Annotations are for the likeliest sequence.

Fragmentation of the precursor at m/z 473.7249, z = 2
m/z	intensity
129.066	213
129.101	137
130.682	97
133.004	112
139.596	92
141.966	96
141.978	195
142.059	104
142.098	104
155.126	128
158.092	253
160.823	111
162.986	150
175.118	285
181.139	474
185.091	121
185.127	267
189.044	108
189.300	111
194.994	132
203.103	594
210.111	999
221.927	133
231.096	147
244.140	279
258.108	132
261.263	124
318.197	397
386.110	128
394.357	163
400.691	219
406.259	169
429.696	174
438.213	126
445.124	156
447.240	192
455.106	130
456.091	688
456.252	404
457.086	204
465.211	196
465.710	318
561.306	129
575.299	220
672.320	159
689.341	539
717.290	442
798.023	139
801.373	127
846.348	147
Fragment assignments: y1 181.139, y2 318.197, y3 447.240, y4 575.299, y5 689.341, b2 129.066, b3 258.108, y5-NH3 672.320, y6-H2O^2+ 400.691, y7-NH3^2+ 429.696, prec-NH3^2+ 465.211
Rank 1: AGENQEHR[+6.0201] (firm, 99%)
Formula: C30[13C]6H57N15O15; Theoretical neutral mass: 945.4360 Da; Explained intensity: 26%; Bonds covered: 6 of 7; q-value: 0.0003; Protein match: Protein LSM14 homolog A (LSM14A, Q8ND56); Position in protein: 230-237; Species: Homo sapiens; Observed mass: 945.435 Da; Order not shown by the fragments: A1-G2

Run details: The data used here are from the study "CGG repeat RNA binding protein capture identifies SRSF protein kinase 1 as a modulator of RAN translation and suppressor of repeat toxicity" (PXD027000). The sample analysed here came from Homo sapiens. The study captures proteins bound to CGG repeat RNA inside cells to find regulators of repeat-associated non-AUG (RAN) translation in FXTAS. HEK293T cells were SILAC-labelled, with light cells expressing a PP7-tagged AUG-nLuc control RNA, medium cells a CGG100 repeat RNA and heavy cells a GGGGCC70 repeat RNA. Tagged RNAs were pulled down via FLAG-tagged PP7 coat protein under basal conditions or after thapsigargin-induced stress, in two independent experiments. Triplex SILAC HEK293T, PP7-tagged RNA baits captured with PCP-3xFLAG on M2 FLAG beads; on-bead DTT reduction and trypsin digestion; 50 cm PepMap C18 nano-LC, 180 min gradient; Orbitrap Fusion. Recorded for this sample: strain: HEK293T; material: cells; extract: FLAG pull-down of PP7-tagged RNA. For digestion, trypsin was used. The peptide ions were fragmented by HCD; the mass spectrometer was Orbitrap Fusion.